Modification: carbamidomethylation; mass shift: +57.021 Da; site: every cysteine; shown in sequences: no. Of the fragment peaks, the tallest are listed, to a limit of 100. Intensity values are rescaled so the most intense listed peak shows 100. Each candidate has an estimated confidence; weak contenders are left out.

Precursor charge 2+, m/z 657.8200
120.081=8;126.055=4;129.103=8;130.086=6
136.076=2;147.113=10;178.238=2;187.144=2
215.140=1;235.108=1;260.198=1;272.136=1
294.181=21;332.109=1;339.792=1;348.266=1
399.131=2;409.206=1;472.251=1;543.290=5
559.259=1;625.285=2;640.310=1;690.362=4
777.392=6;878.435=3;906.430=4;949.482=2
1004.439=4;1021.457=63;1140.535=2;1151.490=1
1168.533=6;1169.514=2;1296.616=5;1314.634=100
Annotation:
147.113: y1
294.181: y2
409.206: y3
625.285: y5
272.136: b2
472.251: b4
543.290: b5
690.362: b6
777.392: b7
906.430: b8
1021.457: b9
1168.533: b10
129.103: y1-H2O
130.086: y1-NH3
1140.535: y10-H2O
1004.439: b9-NH3
1151.490: b10-NH3
878.435: a8
1314.634: precursor
235.108: int FS
332.109: int SED
120.081: immonium F
Best candidate: RDLSAFSEDFK, probability 99%
Modifications: none; Formula: C58H87N15O20; Calculated monoisotopic mass: 1313.6252 Da; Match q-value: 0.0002; From protein: ADAM10 endopeptidase (LOC113500625, A0A7E5W9F3); Location: 77-87; Species: Trichoplusia ni; Residues the ladder does not order: R1-D2, L3-S4

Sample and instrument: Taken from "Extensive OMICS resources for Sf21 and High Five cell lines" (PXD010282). Organisms in this study: Spodoptera frugiperda and Trichoplusia ni. The proteins were cleaved with trypsin. Multiply charged fragments may be listed at their singly charged m/z, since the data were charge-deconvoluted.